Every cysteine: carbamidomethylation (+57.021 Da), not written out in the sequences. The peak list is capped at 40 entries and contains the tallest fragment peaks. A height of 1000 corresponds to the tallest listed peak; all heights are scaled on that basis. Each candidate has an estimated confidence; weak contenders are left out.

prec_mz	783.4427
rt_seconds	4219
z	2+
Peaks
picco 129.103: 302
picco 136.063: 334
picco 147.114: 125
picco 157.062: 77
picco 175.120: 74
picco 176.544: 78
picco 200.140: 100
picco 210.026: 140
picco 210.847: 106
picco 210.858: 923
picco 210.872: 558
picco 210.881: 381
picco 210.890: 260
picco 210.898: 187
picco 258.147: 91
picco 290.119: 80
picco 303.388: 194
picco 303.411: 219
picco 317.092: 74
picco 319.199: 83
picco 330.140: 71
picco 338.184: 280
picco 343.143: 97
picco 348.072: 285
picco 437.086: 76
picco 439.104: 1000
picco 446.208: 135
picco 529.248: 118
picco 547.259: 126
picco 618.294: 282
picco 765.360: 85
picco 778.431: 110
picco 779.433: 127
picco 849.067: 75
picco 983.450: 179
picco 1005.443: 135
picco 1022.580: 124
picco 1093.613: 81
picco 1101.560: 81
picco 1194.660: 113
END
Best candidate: KATATASTLSTTITAK
Estimated probability: 0.90
Matched intensity: 12%
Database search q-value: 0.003
Protein: Mitochondrial proton/calcium exchanger protein (Letm1, P91927)
Residues: 995-1010
Neutral mass: 1564.871 Da
Order taken from the database: K1-A2, T3-A4, S7-I13, T14-A15
Fragment matches: y1 (147.114); y3 (319.199); y10 (1022.580); y11 (1093.613); y12 (1194.660); b2 (200.140); y1-H2O (129.103)

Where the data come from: Derived from Drosophila melanogaster. Peptides were produced with trypsin as the protease. Fragmentation | HCD.